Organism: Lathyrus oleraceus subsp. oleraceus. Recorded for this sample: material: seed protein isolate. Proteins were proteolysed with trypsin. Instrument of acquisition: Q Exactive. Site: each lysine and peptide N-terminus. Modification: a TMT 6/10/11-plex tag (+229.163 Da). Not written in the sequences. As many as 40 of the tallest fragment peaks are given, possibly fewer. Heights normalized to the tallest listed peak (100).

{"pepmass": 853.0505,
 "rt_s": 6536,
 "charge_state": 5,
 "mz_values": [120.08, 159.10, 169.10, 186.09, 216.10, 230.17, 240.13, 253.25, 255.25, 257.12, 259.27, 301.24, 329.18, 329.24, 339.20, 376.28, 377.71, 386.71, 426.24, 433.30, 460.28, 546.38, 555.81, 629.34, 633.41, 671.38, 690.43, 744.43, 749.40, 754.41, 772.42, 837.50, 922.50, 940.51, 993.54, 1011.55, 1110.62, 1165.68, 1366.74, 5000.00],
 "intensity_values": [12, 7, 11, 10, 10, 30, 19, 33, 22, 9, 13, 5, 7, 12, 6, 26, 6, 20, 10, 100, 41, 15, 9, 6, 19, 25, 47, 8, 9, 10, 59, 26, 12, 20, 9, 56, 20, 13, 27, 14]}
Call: VMPNTPAAVGQAASVMSLGGAATEEDANLISQLFGSIGK (probable, 90%)
Molecular formula: C179[13C]8H308N46[15N]2O60S2
Calculated mass: 4260.2176 Da
Precursor error: -0.3 ppm
Share of listed intensity explained: 82%
Bonds covered: 15 of 38
Protein: Pyrroline-5-carboxylate reductase (PROC, Q04708)
Organism: Pisum sativum
Measured neutral mass: 4260.216 Da
Peak assignments:
- Imm-F, 120.08
- int. PA, 169.10
- int. GQ, 186.09
- int. NT, 216.10
- tag ion, 230.17
- int. PAA, 240.13
- int. GQA, 257.12
- a1, 301.24
- int. ISQ, 329.18
- b1, 329.24
- int. PAAV, 339.20
- y1, 376.28
- y2, 433.30
- b2, 460.28
- y3, 546.38
- y4, 633.41
- b4, 671.38
- y5, 690.43
- a5, 744.43
- b5-H2O, 754.41
- b5, 772.42
- y6, 837.50
- b7-H2O, 922.50
- b7, 940.51
- b8-H2O, 993.54
- b8, 1011.55
- b9, 1110.62
- y9, 1165.68
- b12, 1366.74